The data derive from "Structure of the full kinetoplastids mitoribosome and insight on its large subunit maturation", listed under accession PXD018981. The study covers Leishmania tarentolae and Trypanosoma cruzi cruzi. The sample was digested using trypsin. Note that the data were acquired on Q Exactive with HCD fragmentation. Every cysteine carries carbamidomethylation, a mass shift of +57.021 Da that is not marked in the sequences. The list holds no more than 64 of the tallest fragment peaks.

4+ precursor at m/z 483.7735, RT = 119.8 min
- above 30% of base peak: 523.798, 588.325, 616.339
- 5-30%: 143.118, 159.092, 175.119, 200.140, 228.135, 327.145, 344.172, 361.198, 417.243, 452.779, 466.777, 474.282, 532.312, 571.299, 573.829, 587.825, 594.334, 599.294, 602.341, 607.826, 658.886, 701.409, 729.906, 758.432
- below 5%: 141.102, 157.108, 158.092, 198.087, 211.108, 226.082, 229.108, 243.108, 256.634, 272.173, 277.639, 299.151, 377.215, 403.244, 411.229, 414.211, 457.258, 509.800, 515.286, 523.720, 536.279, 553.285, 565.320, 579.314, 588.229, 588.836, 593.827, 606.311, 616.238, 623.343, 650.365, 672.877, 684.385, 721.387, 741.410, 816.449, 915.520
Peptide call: RFYRPLVNQGINLWR
Estimated probability: 0.99
Mods: none | Elemental formula: C90H138N28O20 | Error: +0.3 ppm | Cleavages seen: 10 of 14 | Neutral mass: 1931.065 Da | Stretches of unproven order: R1-R4, P5-L6
Annotation: y4 = 588.325, b10^2+ = 616.339, b8^2+ = 523.798, y2 = 361.198, y1 = 175.119, y3 = 474.282, y4-NH3 = 571.299, y2-NH3 = 344.172, b7^2+ = 466.777, imm. W = 159.092, b6^2+ = 417.243, b10-NH3^2+ = 607.826, y5 = 701.409, y6 = 758.432, internal IN-CO = 200.140, internal IN = 228.135, b9^2+ = 587.825, b12^2+ = 729.906, b11^2+ = 672.877, y1-NH3 = 158.092, y1-H2O = 157.108, b6-NH3 = 816.449, y5-NH3 = 684.385, internal NQ = 243.108, y3-NH3 = 457.258, b12-NH3^2+ = 721.387, y6-NH3 = 741.410, b7-NH3 = 915.520, b4-NH3 = 606.311, b8-NH3^2+ = 515.286, b10^3+ = 411.229, b9-NH3^2+ = 579.314, internal NLW = 414.211, b4 = 623.343